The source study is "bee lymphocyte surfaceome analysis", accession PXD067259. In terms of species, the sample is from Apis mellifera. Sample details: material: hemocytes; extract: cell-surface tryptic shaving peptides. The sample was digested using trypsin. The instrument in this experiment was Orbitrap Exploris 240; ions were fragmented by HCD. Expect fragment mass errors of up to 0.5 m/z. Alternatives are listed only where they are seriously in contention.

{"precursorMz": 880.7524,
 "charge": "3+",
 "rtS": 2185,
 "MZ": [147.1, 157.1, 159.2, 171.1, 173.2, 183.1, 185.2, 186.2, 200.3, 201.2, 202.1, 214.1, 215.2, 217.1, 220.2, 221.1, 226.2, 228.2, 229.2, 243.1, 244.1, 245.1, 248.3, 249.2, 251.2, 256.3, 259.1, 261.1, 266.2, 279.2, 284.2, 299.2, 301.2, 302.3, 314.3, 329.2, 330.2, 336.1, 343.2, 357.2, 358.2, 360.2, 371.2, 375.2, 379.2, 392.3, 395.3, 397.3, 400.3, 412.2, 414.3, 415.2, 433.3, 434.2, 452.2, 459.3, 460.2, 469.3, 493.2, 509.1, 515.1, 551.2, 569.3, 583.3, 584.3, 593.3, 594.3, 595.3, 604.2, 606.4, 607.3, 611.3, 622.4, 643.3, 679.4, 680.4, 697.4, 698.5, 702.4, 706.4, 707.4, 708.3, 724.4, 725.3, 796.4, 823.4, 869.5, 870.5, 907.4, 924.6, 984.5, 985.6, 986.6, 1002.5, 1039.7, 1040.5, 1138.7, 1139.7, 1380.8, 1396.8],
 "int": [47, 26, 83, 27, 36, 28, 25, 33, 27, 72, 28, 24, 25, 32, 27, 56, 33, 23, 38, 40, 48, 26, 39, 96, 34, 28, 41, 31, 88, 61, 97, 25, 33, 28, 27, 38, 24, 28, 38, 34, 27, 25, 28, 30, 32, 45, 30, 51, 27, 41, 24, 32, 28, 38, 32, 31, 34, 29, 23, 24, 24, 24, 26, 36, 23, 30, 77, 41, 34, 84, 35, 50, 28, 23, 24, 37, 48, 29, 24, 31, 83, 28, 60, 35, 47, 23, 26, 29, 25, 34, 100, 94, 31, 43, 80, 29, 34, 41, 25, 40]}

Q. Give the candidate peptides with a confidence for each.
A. QHSGSNLYDIEGSNVDQVNWLHK
Certainty: firm, 99%

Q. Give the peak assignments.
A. {"y1": 147.1, "Imm-W": 159.2, "b5(2+) or b2-17": 249.2, "b2": 266.2, "y2": 284.2, "y3-18": 379.2, "y3": 397.3, "a5": 469.3, "y4": 583.3, "b6-18": 593.3, "b6": 611.3, "y5-18": 679.4, "y5": 697.4, "b7-18": 706.4, "b7": 724.4, "b7+i": 725.3, "y6": 796.4, "b8-17": 870.5, "y7-17": 907.4, "y7": 924.6, "b9-18": 984.5, "b9": 1002.5, "y8": 1039.7, "y8+i": 1040.5, "y9": 1138.7, "y12": 1396.8}

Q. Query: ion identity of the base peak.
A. The ion b9-18 gives the peak at m/z 984.5; it corresponds to the first 9 residues (QHSGSNLYD), charge 1+ after loss of water.